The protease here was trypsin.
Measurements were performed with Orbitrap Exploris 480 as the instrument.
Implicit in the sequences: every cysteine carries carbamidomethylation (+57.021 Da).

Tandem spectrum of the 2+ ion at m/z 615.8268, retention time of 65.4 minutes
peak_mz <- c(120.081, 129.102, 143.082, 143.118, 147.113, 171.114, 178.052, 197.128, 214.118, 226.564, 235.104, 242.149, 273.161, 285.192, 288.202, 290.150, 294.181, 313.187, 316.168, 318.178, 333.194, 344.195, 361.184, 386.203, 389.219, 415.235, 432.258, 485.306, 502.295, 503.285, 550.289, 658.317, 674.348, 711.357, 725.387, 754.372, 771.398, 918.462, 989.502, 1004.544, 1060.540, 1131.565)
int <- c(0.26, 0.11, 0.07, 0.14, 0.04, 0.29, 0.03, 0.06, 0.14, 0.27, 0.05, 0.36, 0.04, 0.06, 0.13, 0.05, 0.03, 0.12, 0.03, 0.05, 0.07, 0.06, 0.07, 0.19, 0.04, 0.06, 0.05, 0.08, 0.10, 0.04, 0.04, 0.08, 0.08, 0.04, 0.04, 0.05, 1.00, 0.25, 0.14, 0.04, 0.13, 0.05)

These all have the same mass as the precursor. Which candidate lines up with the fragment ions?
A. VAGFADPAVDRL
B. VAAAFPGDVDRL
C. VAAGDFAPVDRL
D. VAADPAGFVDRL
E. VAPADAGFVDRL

The answer is B, VAAAFPGDVDRL. The counts of b and y ions that match are 7 for A, 12 for B, 8 for C, 9 for D and 7 for E.

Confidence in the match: high
Assignments:
| m/z | ion |
|---|---|
| 288.202 | y2 |
| 502.295 | y4 |
| 674.348 | y6 |
| 771.398 | y7 |
| 386.203 | y7++ |
| 918.462 | y8 |
| 989.502 | y9 |
| 1060.540 | y10 |
| 1131.565 | y11 |
| 171.114 | b2 |
| 242.149 | b3 |
| 313.187 | b4 |
| 754.372 | y7-NH3 |
| 143.118 | a2 |
| 285.192 | a4 |
| 143.082 | internal AA |
| 214.118 | internal AAA |
| 290.150 | internal AAF |
| 316.168 | internal AFP |
| 361.184 | internal AAAF |
| 120.081 | F immonium |